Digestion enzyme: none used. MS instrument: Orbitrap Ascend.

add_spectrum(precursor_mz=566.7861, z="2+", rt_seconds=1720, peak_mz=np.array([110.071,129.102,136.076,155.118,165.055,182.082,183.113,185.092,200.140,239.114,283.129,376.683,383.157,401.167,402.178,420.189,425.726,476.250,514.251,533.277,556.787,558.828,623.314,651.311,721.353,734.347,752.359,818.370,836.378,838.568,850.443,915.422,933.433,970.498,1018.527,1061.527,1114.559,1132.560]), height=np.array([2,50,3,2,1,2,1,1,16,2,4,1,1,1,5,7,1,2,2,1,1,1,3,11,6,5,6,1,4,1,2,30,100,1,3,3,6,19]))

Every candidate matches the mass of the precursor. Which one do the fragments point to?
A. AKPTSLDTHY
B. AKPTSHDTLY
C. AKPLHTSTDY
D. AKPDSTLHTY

Candidate D: AKPDSTLHTY.

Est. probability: 99%
Fragment ions:
mz,ion
933.43,y8
915.42,y8-H2O
1132.56,prec
200.14,b2
651.31,internal PDSTLH
420.19,y3
721.35,y6
402.18,y3-H2O
283.13,y2
836.38,y7
136.08,Imm-Y
1061.53,y9
182.08,y1
110.07,Imm-H
850.44,b8
514.25,internal PDSTL
239.11,internal HT
476.25,b9^2
818.37,y7-H2O
183.11,b2-NH3
425.73,b8^2
401.17,internal PDST
533.28,y4